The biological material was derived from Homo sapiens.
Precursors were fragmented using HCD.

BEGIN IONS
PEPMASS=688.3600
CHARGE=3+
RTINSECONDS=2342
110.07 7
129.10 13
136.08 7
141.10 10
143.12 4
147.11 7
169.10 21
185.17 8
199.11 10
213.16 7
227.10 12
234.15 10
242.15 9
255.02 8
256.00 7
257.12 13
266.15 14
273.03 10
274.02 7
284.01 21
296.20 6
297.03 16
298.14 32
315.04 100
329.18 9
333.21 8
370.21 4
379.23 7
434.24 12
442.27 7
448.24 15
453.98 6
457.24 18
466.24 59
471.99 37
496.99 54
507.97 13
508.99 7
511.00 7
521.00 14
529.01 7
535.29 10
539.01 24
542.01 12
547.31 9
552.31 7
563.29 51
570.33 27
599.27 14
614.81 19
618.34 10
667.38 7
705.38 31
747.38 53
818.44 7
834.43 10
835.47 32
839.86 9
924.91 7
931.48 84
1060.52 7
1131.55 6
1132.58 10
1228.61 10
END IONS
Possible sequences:
1. ISLQQPPAPAEPESAVDVSK 90%
Monoisotopic mass: 2062.0582 Da
Precursor error: -0.0 ppm
Share of listed intensity explained: 61%
From protein: E3 ubiquitin-protein ligase RNF25 (RNF25, Q96BH1)
Precursor neutral mass: 2062.058 Da
Stretches of unproven order: I1-Q4, P7-A8
Labelled peaks:
| m/z | ion |
|---|---|
| 129.10 | y1-H2O |
| 141.10 | internal PA-CO |
| 147.11 | y1 |
| 169.10 | internal PA |
| 199.11 | internal EP-CO |
| 227.10 | internal EP |
| 234.15 | y2 |
| 242.15 | internal LQ |
| 257.12 | internal QQ |
| 266.15 | internal PPA |
| 296.20 | b3-H2O |
| 298.14 | internal PAE |
| 329.18 | internal SLQ |
| 333.21 | y3 |
| 370.21 | internal LQQ |
| 434.24 | internal PPAPA |
| 442.27 | b4 |
| 448.24 | y4 |
| 457.24 | y9-H2O^2+ |
| 466.24 | y9^2+ |
| 547.31 | y5 |
| 552.31 | b5-H2O |
| 563.29 | internal PPAPAE |
| 570.33 | b5 |
| 599.27 | internal PESAVD |
| 614.81 | y12^2+ |
| 618.34 | y6 |
| 667.38 | b6 |
| 705.38 | y7 |
| 747.38 | y15^2+ |
| 818.44 | b8-NH3 |
| 834.43 | y8 |
| 835.47 | b8 |
| 931.48 | y9 |
| 1060.52 | y10 |
| 1131.55 | y11 |
| 1228.61 | y12 |